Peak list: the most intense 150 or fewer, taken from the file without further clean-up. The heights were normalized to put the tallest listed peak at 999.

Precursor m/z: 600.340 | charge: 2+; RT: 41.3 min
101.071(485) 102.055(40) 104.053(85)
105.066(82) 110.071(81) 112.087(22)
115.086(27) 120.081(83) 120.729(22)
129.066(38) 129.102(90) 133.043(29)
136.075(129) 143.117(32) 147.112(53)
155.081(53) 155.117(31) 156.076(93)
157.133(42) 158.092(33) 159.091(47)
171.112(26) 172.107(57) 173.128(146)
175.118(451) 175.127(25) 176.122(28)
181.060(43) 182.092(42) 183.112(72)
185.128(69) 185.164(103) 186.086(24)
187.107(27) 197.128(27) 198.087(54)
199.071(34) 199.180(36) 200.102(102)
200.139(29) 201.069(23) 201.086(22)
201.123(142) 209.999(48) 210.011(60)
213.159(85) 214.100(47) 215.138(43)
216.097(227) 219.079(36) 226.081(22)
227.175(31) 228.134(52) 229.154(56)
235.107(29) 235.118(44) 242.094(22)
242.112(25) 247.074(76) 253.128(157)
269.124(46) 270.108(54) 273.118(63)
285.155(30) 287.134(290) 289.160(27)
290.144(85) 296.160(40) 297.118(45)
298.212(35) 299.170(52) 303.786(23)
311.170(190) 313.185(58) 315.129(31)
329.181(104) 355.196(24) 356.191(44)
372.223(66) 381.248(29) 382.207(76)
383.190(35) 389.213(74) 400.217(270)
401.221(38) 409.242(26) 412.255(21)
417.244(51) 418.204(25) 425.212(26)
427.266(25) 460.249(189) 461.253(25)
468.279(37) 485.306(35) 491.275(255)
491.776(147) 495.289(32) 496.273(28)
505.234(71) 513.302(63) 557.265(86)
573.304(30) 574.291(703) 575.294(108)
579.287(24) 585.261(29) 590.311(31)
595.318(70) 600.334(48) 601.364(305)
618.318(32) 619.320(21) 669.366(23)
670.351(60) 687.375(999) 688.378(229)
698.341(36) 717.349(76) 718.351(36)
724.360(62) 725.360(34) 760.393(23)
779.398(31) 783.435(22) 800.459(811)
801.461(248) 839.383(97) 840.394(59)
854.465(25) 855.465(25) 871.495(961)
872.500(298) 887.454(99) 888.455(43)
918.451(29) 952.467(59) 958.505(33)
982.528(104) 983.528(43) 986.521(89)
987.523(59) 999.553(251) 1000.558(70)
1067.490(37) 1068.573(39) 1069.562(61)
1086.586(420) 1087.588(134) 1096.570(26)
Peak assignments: y1 +R (175.118) | y2 +D (290.144) | y3 +V (389.213) | y4 +A (460.249) | y5 +N (574.291) | y6 +L (687.375) | y7 +L (800.459) | y8 +A (871.495) | y9 +Q (999.553) | y10 +S (1086.586) | b2 +IS (201.123) | b3 +Q (329.181) | b4 +A (400.217) | b5 +L (513.302) | y1-NH3 (158.092) | y2-NH3 (273.118) | y5-NH3 (557.265) | y6-H2O (669.366) | y6-NH3 (670.351) | y7-NH3 (783.435) | y8-NH3 (854.465) | y9-NH3 (982.528) | y9-H2O(2+) (491.275) | y10-H2O (1068.573) | y10-NH3 (1069.562) | b2-H2O (183.112) | b3-H2O (311.170) | b4-H2O (382.207) | b4-NH3 (383.190) | b5-H2O (495.289) | b5-NH3 (496.273) | a2 (173.128) | a4 (372.223) | a5 (485.306) | parent(2+) (600.334) | internal AV-CO (143.117) | internal AL-CO (157.133) | internal AV (171.112) | internal QA-CO (172.107) | internal AL (185.128) | internal NA (186.086) | internal SQ-H2O (198.087) | internal LL-CO (199.180) | internal QA (200.102) | internal LN-CO (200.139) | internal SQ (216.097) | internal LL (227.175) | internal LN (228.134) | internal SQA-H2O (269.124) | internal NAV (285.155) | internal SQA (287.134) | internal ALL (298.212) | internal LNA (299.170) | internal QAL (313.185) | internal ALLN (412.255) | immonium Q (101.071) | immonium R-NH3 (112.087) | y1 isotope (176.122) | b4 isotope (401.221) | y4 isotope (461.253) | y9-H2O(2+) isotope (491.776) | y5 isotope (575.294) | y6 isotope (688.378) | y7 isotope (801.461) | y8-NH3 isotope (855.465) | y8 isotope (872.500) | y9-NH3 isotope (983.528) | y9 isotope (1000.558) | y10 isotope (1087.588)
Proposed sequence: ISQALLNAVDR, 99%
Modified residues: none; Molecular formula: C51H90N16O17; Matched intensity: 71%

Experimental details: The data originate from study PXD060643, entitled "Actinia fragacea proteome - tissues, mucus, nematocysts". Origin (species): Actinia fragacea. The sample: extract: SDT buffer protein extract, trypsin digest. Peptides were generated by digestion with trypsin. Acquired on Q Exactive HF with HCD.